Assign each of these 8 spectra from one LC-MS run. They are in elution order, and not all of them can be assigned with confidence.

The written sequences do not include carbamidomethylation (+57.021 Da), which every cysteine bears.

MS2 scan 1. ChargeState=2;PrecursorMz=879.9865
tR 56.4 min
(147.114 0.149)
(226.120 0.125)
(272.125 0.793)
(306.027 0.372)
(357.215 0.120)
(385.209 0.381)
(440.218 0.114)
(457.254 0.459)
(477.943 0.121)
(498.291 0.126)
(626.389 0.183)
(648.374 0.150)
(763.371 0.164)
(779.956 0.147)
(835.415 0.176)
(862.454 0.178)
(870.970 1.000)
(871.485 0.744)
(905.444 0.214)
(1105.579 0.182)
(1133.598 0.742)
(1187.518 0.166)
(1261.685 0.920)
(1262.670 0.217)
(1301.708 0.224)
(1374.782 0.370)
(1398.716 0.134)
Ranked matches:
  EAALIGADVVTAPPATLK with a sodium ion in place of a proton (+21.982 Da) (unlocalised) (prob. 40%)
  something else (prob. 60%)
What each peak is:
(147.114 0.149) = y1
(226.120 0.125) = n/a
(272.125 0.793) = b3
(306.027 0.372) = n/a
(357.215 0.120) = a4
(385.209 0.381) = b4
(440.218 0.114) = n/a
(457.254 0.459) = n/a
(477.943 0.121) = n/a
(498.291 0.126) = b5
(626.389 0.183) = y6
(648.374 0.150) = n/a
(763.371 0.164) = b8
(779.956 0.147) = y16(2+)
(835.415 0.176) = n/a
(862.454 0.178) = n/a
(870.970 1.000) = precursor-H2O(2+)
(871.485 0.744) = precursor-NH3(2+)
(905.444 0.214) = n/a
(1105.579 0.182) = n/a
(1133.598 0.742) = b12
(1187.518 0.166) = n/a
(1261.685 0.920) = y13
(1262.670 0.217) = n/a
(1301.708 0.224) = n/a
(1374.782 0.370) = y14
(1398.716 0.134) = b15

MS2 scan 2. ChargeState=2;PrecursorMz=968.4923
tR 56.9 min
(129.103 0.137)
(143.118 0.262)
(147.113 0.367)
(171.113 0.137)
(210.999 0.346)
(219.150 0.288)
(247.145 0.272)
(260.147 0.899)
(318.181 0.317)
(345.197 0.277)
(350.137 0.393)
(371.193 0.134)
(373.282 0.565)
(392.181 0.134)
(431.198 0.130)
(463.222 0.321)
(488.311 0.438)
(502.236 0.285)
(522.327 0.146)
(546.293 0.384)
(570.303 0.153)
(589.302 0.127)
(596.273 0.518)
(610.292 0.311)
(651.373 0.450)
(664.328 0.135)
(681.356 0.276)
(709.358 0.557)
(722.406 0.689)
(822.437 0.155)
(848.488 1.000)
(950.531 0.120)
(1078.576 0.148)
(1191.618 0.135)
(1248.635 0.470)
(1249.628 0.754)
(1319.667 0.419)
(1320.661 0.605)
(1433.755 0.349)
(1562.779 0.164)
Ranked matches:
  AMGIELAGNNDPSAAYVIK via the M+2 peak (prob. 90%)
Mods: none
Calculated mass: 1932.9615 Da
Matched intensity: 34%
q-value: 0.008
From protein: Lipoprotein, hypothetical (BruAb1_1521, Q57BY5)
Position in protein: 93-111
Taxon: Brucella abortus
What each peak is:
(129.103 0.137) = y1-H2O
(143.118 0.262) = n/a
(147.113 0.367) = y1
(171.113 0.137) = n/a
(210.999 0.346) = n/a
(219.150 0.288) = n/a
(247.145 0.272) = n/a
(260.147 0.899) = n/a
(318.181 0.317) = n/a
(345.197 0.277) = n/a
(350.137 0.393) = n/a
(371.193 0.134) = ELAG internal
(373.282 0.565) = n/a
(392.181 0.134) = n/a
(431.198 0.130) = MGIE internal
(463.222 0.321) = n/a
(488.311 0.438) = n/a
(502.236 0.285) = b5
(522.327 0.146) = y4
(546.293 0.384) = n/a
(570.303 0.153) = n/a
(589.302 0.127) = PSAAYV internal
(596.273 0.518) = n/a
(610.292 0.311) = n/a
(651.373 0.450) = n/a
(664.328 0.135) = n/a
(681.356 0.276) = n/a
(709.358 0.557) = n/a
(722.406 0.689) = n/a
(822.437 0.155) = n/a
(848.488 1.000) = y8
(950.531 0.120) = n/a
(1078.576 0.148) = n/a
(1191.618 0.135) = y11
(1248.635 0.470) = y12
(1249.628 0.754) = y12 isotope
(1319.667 0.419) = y13
(1320.661 0.605) = y13 isotope
(1433.755 0.349) = n/a
(1562.779 0.164) = n/a

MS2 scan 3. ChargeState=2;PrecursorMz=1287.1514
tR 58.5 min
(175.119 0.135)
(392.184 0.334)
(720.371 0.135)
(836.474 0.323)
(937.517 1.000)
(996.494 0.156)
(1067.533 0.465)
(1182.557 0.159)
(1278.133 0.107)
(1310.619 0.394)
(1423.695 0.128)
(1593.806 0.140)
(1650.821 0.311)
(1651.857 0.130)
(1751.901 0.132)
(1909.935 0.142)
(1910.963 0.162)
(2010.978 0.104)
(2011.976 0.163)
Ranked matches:
  YDIVATGTTGGLIQDACPSLNIHR via the M+1 peak (prob. 99%)
Mods: only the fixed ones
Calculated mass: 2571.2751 Da
Matched intensity: 66%
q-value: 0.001
From protein: Methylglyoxal synthase (mgsA, P0CB36)
Position in protein: 33-56
Taxon: Brucella abortus
What each peak is:
(175.119 0.135) = y1
(392.184 0.334) = b3
(720.371 0.135) = n/a
(836.474 0.323) = y7
(937.517 1.000) = n/a
(996.494 0.156) = y8
(1067.533 0.465) = y9
(1182.557 0.159) = y10
(1278.133 0.107) = precursor-NH3(2+)
(1310.619 0.394) = y11
(1423.695 0.128) = y12
(1593.806 0.140) = y14
(1650.821 0.311) = y15
(1651.857 0.130) = n/a
(1751.901 0.132) = n/a
(1909.935 0.142) = y18
(1910.963 0.162) = n/a
(2010.978 0.104) = y19
(2011.976 0.163) = y19 isotope

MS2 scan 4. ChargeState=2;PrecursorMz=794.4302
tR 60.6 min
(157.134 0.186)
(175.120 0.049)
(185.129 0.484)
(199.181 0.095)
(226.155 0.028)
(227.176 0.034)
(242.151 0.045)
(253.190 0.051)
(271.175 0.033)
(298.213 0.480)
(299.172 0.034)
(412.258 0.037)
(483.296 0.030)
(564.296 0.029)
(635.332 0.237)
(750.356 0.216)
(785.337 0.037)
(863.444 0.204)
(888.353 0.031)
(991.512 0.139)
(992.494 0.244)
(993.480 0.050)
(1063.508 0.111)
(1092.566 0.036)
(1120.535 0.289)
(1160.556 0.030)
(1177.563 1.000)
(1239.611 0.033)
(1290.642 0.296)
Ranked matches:
  ALLIGGAEIDANFQR (prob. 99%)
Mods: none
Calculated mass: 1586.8417 Da
Matched intensity: 88%
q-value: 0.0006
From protein: Large ribosomal subunit protein uL4 (rplD, Q57CQ9)
Position in protein: 150-164
Taxon: Brucella abortus
What each peak is:
(157.134 0.186) = a2
(175.120 0.049) = y1
(185.129 0.484) = b2
(199.181 0.095) = LL-CO internal
(226.155 0.028) = n/a
(227.176 0.034) = LL internal
(242.151 0.045) = n/a
(253.190 0.051) = n/a
(271.175 0.033) = n/a
(298.213 0.480) = b3
(299.172 0.034) = IGGA internal
(412.258 0.037) = n/a
(483.296 0.030) = n/a
(564.296 0.029) = y4
(635.332 0.237) = y5
(750.356 0.216) = y6
(785.337 0.037) = n/a
(863.444 0.204) = y7
(888.353 0.031) = n/a
(991.512 0.139) = n/a
(992.494 0.244) = y8
(993.480 0.050) = n/a
(1063.508 0.111) = y9
(1092.566 0.036) = n/a
(1120.535 0.289) = y10
(1160.556 0.030) = y11-NH3
(1177.563 1.000) = y11
(1239.611 0.033) = n/a
(1290.642 0.296) = y12

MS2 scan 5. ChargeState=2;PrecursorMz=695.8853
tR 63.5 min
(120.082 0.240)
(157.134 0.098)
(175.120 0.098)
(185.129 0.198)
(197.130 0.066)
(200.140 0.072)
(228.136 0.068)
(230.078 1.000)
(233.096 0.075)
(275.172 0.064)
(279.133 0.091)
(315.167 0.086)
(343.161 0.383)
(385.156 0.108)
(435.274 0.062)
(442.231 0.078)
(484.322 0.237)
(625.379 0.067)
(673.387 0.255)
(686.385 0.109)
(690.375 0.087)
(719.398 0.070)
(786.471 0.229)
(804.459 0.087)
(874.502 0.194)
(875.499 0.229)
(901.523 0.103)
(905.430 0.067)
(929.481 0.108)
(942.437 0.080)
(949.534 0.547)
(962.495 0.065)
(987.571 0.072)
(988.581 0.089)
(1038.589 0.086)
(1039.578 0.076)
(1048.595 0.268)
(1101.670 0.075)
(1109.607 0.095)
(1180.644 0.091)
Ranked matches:
  DNIVYIGDLIQK (prob. 99%)
Mods: none
Calculated mass: 1389.7504 Da
Matched intensity: 49%
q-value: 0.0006
From protein: DNA-directed RNA polymerase subunit alpha (rpoA, Q57CT2)
Position in protein: 273-284
Taxon: Brucella abortus
What each peak is:
(120.082 0.240) = n/a
(157.134 0.098) = n/a
(175.120 0.098) = n/a
(185.129 0.198) = n/a
(197.130 0.066) = n/a
(200.140 0.072) = NI-CO internal
(228.136 0.068) = NI internal
(230.078 1.000) = b2
(233.096 0.075) = n/a
(275.172 0.064) = y2
(279.133 0.091) = n/a
(315.167 0.086) = a3
(343.161 0.383) = b3
(385.156 0.108) = n/a
(435.274 0.062) = n/a
(442.231 0.078) = b4
(484.322 0.237) = n/a
(625.379 0.067) = n/a
(673.387 0.255) = y6
(686.385 0.109) = n/a
(690.375 0.087) = n/a
(719.398 0.070) = n/a
(786.471 0.229) = y7
(804.459 0.087) = n/a
(874.502 0.194) = n/a
(875.499 0.229) = n/a
(901.523 0.103) = n/a
(905.430 0.067) = n/a
(929.481 0.108) = n/a
(942.437 0.080) = n/a
(949.534 0.547) = y8
(962.495 0.065) = n/a
(987.571 0.072) = n/a
(988.581 0.089) = n/a
(1038.589 0.086) = n/a
(1039.578 0.076) = n/a
(1048.595 0.268) = y9
(1101.670 0.075) = n/a
(1109.607 0.095) = n/a
(1180.644 0.091) = n/a

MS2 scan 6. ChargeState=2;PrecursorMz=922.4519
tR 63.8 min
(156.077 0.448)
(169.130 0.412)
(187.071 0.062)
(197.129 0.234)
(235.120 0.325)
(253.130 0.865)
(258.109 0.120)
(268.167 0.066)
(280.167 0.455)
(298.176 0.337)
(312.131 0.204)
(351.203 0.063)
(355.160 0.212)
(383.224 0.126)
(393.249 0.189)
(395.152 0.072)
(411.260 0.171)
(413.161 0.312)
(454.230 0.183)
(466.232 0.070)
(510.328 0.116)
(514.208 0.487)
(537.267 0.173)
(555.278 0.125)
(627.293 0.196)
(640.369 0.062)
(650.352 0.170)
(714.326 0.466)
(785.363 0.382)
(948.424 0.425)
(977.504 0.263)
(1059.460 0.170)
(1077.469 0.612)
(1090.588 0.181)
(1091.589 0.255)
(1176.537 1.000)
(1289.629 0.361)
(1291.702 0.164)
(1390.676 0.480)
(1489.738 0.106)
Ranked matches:
  ADAPVTIVEYASLTCPH (prob. 99%)
Mods: only the fixed ones
Calculated mass: 1842.8822 Da
Matched intensity: 82%
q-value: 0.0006
From protein: Twin-arginine translocation signal domain protein (BruAb1_0518, Q57EM5)
Position in protein: 57-73
Taxon: Brucella abortus
What each peak is:
(156.077 0.448) = y1
(169.130 0.412) = n/a
(187.071 0.062) = b2
(197.129 0.234) = PV internal
(235.120 0.325) = y2-H2O
(253.130 0.865) = y2
(258.109 0.120) = b3
(268.167 0.066) = APV internal
(280.167 0.455) = PVT-H2O internal
(298.176 0.337) = PVT internal
(312.131 0.204) = n/a
(351.203 0.063) = n/a
(355.160 0.212) = b4
(383.224 0.126) = n/a
(393.249 0.189) = n/a
(395.152 0.072) = y3-H2O
(411.260 0.171) = PVTI internal
(413.161 0.312) = y3
(454.230 0.183) = b5
(466.232 0.070) = n/a
(510.328 0.116) = PVTIV internal
(514.208 0.487) = y4
(537.267 0.173) = b6-H2O
(555.278 0.125) = b6
(627.293 0.196) = y5
(640.369 0.062) = n/a
(650.352 0.170) = b7-H2O
(714.326 0.466) = y6
(785.363 0.382) = y7
(948.424 0.425) = y8
(977.504 0.263) = n/a
(1059.460 0.170) = y9-H2O
(1077.469 0.612) = y9
(1090.588 0.181) = n/a
(1091.589 0.255) = n/a
(1176.537 1.000) = y10
(1289.629 0.361) = y11
(1291.702 0.164) = n/a
(1390.676 0.480) = y12
(1489.738 0.106) = y13

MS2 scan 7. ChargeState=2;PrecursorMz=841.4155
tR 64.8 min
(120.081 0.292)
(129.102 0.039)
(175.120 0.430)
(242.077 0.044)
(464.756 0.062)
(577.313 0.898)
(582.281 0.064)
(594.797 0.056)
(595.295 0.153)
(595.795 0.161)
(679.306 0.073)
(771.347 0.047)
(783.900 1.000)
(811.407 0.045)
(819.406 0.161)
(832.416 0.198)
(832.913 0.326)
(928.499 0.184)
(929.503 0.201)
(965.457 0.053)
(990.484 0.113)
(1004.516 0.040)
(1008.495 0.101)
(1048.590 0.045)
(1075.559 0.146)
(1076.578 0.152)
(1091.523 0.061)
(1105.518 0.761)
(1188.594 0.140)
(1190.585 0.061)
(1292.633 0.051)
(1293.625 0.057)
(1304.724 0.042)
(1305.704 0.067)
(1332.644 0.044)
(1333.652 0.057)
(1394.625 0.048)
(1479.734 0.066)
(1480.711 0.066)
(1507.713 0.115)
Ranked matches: unidentified

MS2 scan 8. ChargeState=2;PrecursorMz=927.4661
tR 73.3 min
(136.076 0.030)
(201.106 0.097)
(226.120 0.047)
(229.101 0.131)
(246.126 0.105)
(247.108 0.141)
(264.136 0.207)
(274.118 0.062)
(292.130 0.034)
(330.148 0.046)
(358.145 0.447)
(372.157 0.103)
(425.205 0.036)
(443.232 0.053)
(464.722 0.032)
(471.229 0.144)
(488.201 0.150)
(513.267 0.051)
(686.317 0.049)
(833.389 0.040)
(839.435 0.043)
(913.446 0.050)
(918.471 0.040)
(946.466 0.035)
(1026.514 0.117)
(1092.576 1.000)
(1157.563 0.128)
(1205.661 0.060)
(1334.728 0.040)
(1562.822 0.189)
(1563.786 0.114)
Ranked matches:
  QYPMEIPGVATMEFLK (prob. 90%)
Mods: none
Calculated mass: 1852.9103 Da
Matched intensity: 69%
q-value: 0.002
From protein: ABC transporter, ATP-binding protein (BruAb1_0941, Q57DH9)
Position in protein: 87-102
Taxon: Brucella abortus
What each peak is:
(136.076 0.030) = imm(Y)
(201.106 0.097) = PM-CO internal
(226.120 0.047) = n/a
(229.101 0.131) = PM internal
(246.126 0.105) = n/a
(247.108 0.141) = n/a
(264.136 0.207) = a2
(274.118 0.062) = b2-H2O
(292.130 0.034) = b2
(330.148 0.046) = n/a
(358.145 0.447) = PME internal
(372.157 0.103) = b3-NH3
(425.205 0.036) = n/a
(443.232 0.053) = n/a
(464.722 0.032) = n/a
(471.229 0.144) = PMEI internal
(488.201 0.150) = n/a
(513.267 0.051) = n/a
(686.317 0.049) = n/a
(833.389 0.040) = n/a
(839.435 0.043) = y7
(913.446 0.050) = n/a
(918.471 0.040) = precursor-H2O(2+)
(946.466 0.035) = n/a
(1026.514 0.117) = n/a
(1092.576 1.000) = y10
(1157.563 0.128) = n/a
(1205.661 0.060) = y11
(1334.728 0.040) = y12
(1562.822 0.189) = y14
(1563.786 0.114) = n/a

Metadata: Species sampled: Brucella abortus. Experimental condition: strain: 104-M; material: cells. The protein sample was treated with trypsin for digestion. Mass spectrometer used: Q Exactive.